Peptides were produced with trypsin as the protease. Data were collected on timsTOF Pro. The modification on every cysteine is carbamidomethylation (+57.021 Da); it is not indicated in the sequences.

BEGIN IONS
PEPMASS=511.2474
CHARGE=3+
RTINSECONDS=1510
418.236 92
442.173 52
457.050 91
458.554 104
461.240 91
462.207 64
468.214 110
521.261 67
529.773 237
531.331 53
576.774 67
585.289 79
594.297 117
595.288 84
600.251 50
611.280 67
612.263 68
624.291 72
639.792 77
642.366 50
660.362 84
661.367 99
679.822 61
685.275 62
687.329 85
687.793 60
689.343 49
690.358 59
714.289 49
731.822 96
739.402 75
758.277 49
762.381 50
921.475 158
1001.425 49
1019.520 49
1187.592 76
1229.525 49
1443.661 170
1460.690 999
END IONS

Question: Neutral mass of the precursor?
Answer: From (m/z − 1.00728) × 3 we get 1530.720 Da.

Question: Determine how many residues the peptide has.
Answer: A total of 12 residues.

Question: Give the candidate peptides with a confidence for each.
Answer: ASWEHFNELDRK (0.99)

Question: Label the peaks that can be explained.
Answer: 418.236 -> y3, 458.554 -> y10+++, 461.240 -> y7++, 521.261 -> y8-NH3++, 529.773 -> y8++, 531.331 -> y4, 585.289 -> y9-H2O++, 594.297 -> y9++, 642.366 -> y5-H2O, 660.362 -> y5, 687.329 -> y10++, 921.475 -> y7, 1001.425 -> b8, 1187.592 -> y9, 1229.525 -> b10, 1443.661 -> y11-NH3, 1460.690 -> y11